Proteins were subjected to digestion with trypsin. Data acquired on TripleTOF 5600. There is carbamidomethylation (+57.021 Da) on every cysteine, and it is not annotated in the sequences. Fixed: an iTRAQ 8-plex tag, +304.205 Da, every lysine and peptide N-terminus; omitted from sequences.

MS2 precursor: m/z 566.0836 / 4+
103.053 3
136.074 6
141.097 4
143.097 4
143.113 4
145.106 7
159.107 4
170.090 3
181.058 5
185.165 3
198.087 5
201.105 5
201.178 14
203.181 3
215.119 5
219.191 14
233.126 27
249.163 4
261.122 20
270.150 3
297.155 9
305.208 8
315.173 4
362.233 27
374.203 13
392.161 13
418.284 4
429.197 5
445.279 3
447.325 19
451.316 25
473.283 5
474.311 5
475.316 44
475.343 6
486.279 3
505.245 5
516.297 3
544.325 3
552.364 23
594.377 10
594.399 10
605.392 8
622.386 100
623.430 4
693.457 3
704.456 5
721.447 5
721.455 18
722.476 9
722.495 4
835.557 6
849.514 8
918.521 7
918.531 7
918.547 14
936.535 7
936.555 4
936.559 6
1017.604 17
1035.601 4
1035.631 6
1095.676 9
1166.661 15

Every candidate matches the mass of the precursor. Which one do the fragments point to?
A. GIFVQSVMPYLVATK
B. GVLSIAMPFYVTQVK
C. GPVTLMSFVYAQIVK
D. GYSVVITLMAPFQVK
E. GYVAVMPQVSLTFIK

A, i.e. GIFVQSVMPYLVATK. Number of matched b and y ions: 14 for A, 2 for B, 2 for C, 2 for D and 2 for E.

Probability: 0.99
Fragment matches: {"y1": 451.32, "y2": 552.36, "y4": 722.48, "y5": 835.56, "y5^2": 418.28, "y7": 1095.68, "b1": 362.23, "b2": 475.32, "b3": 622.39, "b4": 721.46, "b5": 849.51, "b6": 936.56, "b7": 1035.60, "b8": 1166.66, "y3-H2O": 605.39, "y4-H2O": 704.46, "b6-H2O": 918.53, "b7-H2O": 1017.60, "a2": 447.33, "a3": 594.40, "a4": 693.46, "internal-PY-CO": 233.13, "internal-PY": 261.12, "internal-MPY": 392.16, "internal-MPYL": 505.25, "imm Y": 136.07}